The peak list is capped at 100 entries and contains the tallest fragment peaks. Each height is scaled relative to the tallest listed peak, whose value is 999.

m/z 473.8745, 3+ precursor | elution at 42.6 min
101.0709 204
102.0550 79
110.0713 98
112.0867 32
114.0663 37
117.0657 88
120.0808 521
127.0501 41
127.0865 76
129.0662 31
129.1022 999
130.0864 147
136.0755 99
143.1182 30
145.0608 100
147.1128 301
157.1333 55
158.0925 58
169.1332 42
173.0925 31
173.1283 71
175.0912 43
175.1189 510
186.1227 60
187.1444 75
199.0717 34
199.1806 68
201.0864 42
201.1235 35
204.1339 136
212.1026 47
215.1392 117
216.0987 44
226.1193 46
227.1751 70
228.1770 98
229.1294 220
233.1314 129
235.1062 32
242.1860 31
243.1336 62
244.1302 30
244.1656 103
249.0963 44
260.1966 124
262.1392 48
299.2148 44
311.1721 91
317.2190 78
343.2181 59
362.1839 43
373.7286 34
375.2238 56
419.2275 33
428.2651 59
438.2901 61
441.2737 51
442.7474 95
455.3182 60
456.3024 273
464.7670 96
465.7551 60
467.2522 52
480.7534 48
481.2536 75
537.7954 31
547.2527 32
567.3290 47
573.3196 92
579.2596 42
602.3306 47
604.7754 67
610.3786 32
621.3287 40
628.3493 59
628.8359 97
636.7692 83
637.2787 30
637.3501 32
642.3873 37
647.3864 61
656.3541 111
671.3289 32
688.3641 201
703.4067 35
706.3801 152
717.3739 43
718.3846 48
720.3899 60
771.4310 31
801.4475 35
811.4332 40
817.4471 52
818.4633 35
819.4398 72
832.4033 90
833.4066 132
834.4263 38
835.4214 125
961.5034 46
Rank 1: FDM[Oxidation]DYNKDIDK
Certainty: 99%
Mods: oxidation on M3
Elemental formula: C61H90N14O23S
Monoisotopic mass: 1418.6024 Da
Precursor error: -0.5 ppm
Matched intensity: 27%
Cleavages seen: 5 of 10
Source protein: Na(+)-translocating NADH-quinone reductase subunit F (nqrF, A0A415AR00)
Protein positions: 175-185
Organism: Bacteroides intestinalis
Order taken from the database: M3-D8
Ion assignments: 147.1128 y_1 +K, 262.1392 y_2 +D, 375.2238 y_3 +I, 579.2596 y_9^2, 636.7692 y_10^2 +D, 129.1022 y_1-H2O, 130.0864 y_1-NH3, 244.1302 y_2-H2O, 604.7754 y_10-CH4SO^2, 235.1062 a_2, 120.0808 imm(F), 136.0755 imm(Y)

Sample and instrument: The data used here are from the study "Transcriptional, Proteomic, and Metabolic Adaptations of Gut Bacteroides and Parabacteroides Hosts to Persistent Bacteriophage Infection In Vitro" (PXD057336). Digested with trypsin. Data were collected with HCD fragmentation on Orbitrap Exploris 480.